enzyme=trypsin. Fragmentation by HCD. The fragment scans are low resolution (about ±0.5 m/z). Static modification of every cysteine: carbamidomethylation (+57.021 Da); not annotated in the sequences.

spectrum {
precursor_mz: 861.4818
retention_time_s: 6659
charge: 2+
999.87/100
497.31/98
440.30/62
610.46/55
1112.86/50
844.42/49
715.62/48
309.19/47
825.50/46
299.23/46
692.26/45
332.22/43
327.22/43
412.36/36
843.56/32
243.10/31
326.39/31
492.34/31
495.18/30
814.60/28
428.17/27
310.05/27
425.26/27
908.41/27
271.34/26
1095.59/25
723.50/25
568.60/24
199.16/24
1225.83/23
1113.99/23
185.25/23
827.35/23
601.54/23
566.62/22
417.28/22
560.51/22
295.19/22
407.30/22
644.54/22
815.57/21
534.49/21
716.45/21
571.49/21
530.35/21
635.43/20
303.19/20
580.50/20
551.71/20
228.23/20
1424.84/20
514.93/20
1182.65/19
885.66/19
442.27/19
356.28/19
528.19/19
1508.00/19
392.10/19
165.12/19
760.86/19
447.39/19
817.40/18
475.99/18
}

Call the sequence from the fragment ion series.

The precursor at m/z 861.4818 with charge 2+ has a neutral mass of 1720.949 Da.

Stepping through the y ions from the C-terminus, beginning from water plus a proton (19.018):
y 303.19: +284.17 = a gap that may be F + H, or H + M(+15.99), or K/Q + R (this step gives no order)
y 417.28: +114.09 = N
y 530.35: +113.07 = L/I
y 644.54: +114.19 = tentatively N, or G + G
y 715.62: +71.08 = A
y 814.60: +98.98 = V
y 885.66: +71.06 = A
y 1112.86: +227.20 = a gap that may be A + R, or K/Q + V, or L/I + N (this step gives no order)
y 1225.83: +112.97 = L/I
Going from the last y ion to the whole peptide (MH+): 496.13 = an unresolved gap

The b series goes from the N-terminus, and its starting value is a proton (1.007):
b2 199.16: +198.15 = a gap that may be P + T, or V + V (this step gives no order)
b3 327.22: +128.06 = K/Q
b4 440.30: +113.08 = L/I
b5 497.31: +57.01 = G
b6 610.46: +113.15 = L/I
b7 723.50: +113.04 = L/I

Across the two ladders, b 723.50 to the complement of y 885.66: 113.80 = N

Reading, N- to C-terminus: <198.15>(K/Q)LGLLNAVA<114.19>LN<284.17> (unresolved stretches are given as masses). Leu and Ile weigh the same, so both are written L.

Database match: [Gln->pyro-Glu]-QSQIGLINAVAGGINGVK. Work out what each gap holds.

[Gln->pyro-Glu]-QS weighs 198.064, for the gap of 198.15.
GG weighs 114.043, for the gap of 114.19.
GVK weighs 284.185, for the gap of 284.17.
The peptide's calculated mass is 1720.947 Da.

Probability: 0.99
Fragment assignments: y3 303.19, y4 417.28, y5 530.35, y7 644.54, y8 715.62, y9 814.60, y10 885.66, y12 1112.86, y13 1225.83, b2 199.16, b3 327.22, b4 440.30, b5 497.31, b6 610.46, b7 723.50, y2-H2O 228.23, b3-H2O 309.19, a3 299.23, a4 412.36, y8+i 716.45, y12+i 1113.99